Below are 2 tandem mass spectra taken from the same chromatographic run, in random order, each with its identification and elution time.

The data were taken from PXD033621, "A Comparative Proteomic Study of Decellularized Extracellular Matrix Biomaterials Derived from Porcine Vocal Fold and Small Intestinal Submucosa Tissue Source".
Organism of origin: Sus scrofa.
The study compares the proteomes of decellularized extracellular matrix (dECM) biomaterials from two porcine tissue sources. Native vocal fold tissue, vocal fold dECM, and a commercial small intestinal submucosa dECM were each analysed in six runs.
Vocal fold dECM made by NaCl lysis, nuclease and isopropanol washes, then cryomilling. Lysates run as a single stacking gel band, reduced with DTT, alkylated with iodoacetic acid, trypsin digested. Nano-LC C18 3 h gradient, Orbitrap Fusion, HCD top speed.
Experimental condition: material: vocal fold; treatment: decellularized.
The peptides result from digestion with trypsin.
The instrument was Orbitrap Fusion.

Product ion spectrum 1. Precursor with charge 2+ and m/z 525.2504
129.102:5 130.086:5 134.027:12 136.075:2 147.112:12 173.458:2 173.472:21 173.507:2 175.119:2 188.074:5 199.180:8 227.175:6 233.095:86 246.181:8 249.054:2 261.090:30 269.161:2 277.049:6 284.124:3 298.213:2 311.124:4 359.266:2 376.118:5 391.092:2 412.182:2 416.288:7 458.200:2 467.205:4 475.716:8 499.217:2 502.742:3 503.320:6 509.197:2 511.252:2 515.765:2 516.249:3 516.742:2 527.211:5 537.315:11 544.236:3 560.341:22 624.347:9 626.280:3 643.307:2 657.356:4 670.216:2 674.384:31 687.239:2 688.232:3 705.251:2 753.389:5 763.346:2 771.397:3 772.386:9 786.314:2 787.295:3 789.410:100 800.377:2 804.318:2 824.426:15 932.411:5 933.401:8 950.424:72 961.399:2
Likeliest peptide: VC(cm)DNGSGLVK - 0.99
Peaks accounted for:
- 147.112: y1
- 246.181: y2
- 359.266: y3
- 416.288: y4
- 503.320: y5
- 560.341: y6
- 674.384: y7
- 789.410: y8
- 950.424: y9
- 475.716: y9 2+
- 261.090: b2
- 376.118: b3
- 804.318: b8
- 129.102: y1-H2O
- 130.086: y1-NH3
- 657.356: y7-NH3
- 771.397: y8-H2O
- 772.386: y8-NH3
- 932.411: y9-H2O
- 933.401: y9-NH3
- 467.205: y9-NH3 2+
- 786.314: b8-H2O
- 787.295: b8-NH3
- 233.095: a2
- 516.249: precursor-H2O 2+
- 516.742: precursor-NH3 2+
- 249.054: int C(cm)D-CO
- 277.049: int C(cm)D
- 391.092: int C(cm)DN
tR = 24.1 min

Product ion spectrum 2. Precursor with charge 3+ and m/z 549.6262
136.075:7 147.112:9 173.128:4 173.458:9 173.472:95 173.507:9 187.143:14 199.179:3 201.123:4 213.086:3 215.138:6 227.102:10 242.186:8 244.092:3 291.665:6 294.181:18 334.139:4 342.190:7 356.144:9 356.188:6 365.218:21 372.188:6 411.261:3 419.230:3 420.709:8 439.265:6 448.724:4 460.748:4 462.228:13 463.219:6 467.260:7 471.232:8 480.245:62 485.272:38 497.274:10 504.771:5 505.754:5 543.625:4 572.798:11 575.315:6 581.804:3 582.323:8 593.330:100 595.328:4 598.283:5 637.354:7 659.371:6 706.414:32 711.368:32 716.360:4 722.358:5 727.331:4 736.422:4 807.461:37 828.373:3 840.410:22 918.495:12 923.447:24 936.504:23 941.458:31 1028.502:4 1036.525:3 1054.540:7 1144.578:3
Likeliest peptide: LKGADPEETILN(deam)AFK - 0.99
Peaks accounted for:
- 147.112: y1
- 294.181: y2
- 365.218: y3
- 480.245: y4
- 593.330: y5
- 706.414: y6
- 807.461: y7
- 936.504: y8
- 581.804: y10 2+
- 242.186: b2
- 485.272: b5
- 582.323: b6
- 291.665: b6 2+
- 711.368: b7
- 356.188: b7 2+
- 840.410: b8
- 420.709: b8 2+
- 941.458: b9
- 471.232: b9 2+
- 1054.540: b10
- 463.219: y4-NH3
- 918.495: y8-H2O
- 572.798: y10-H2O 2+
- 467.260: b5-H2O
- 923.447: b9-H2O
- 462.228: b9-H2O 2+
- 1036.525: b10-H2O
- 575.315: b11-H2O 2+
- 543.625: precursor-H2O 3+
- 187.143: int TI-CO
- 213.086: int DP
- 215.138: int TI
- 227.102: int PE
- 244.092: int GAD
- 334.139: int N(deam)AF
- 356.144: int PEE
- 372.188: int KGAD
tR = 65.5 min